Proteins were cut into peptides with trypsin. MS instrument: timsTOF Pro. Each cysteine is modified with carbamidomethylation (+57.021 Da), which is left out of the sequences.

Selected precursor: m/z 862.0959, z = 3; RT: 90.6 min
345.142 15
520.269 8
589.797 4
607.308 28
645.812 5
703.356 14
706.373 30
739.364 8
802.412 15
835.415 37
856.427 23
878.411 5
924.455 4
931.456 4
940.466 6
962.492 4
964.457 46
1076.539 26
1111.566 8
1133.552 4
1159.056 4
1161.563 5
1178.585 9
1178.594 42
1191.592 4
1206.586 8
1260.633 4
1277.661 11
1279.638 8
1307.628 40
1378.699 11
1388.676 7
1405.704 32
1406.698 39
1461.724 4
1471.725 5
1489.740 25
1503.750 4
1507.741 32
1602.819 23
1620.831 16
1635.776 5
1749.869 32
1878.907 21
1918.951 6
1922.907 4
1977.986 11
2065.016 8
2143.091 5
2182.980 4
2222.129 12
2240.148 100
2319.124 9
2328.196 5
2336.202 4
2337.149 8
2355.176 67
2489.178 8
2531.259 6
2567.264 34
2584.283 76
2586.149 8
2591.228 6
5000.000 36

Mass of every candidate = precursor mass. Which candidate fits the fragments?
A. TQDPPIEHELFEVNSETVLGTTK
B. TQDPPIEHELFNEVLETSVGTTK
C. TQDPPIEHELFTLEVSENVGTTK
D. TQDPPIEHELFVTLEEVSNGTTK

Best fit: D

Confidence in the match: almost certain
Fragment annotation: 345.142 is b3 | 520.269 is y5 | 589.797 is y11++ | 607.308 is y6 | 645.812 is b11-NH3++ | 706.373 is y7 | 802.412 is b14-NH3++ | 835.415 is y8 | 856.427 is prec-NH3+++ | 931.456 is b16-NH3++ | 964.457 is y9 | 1111.566 is y20-H2O++ | 1161.563 is y11-NH3 | 1178.594 is y11 | 1260.633 is y12-NH3 | 1277.661 is y12 | 1279.638 is a11 | 1307.628 is b11 | 1378.699 is a12 | 1388.676 is b12-H2O | 1406.698 is b12 | 1489.740 is b13-H2O | 1507.741 is b13 | 1602.819 is b14-H2O | 1620.831 is b14 | 1749.869 is b15 | 1878.907 is b16 | 1977.986 is b17 | 2065.016 is b18 | 2143.091 is y19 | 2222.129 is y20-H2O | 2240.148 is y20 | 2319.124 is b21-H2O | 2337.149 is b21 | 2355.176 is y21 | 2584.283 is prec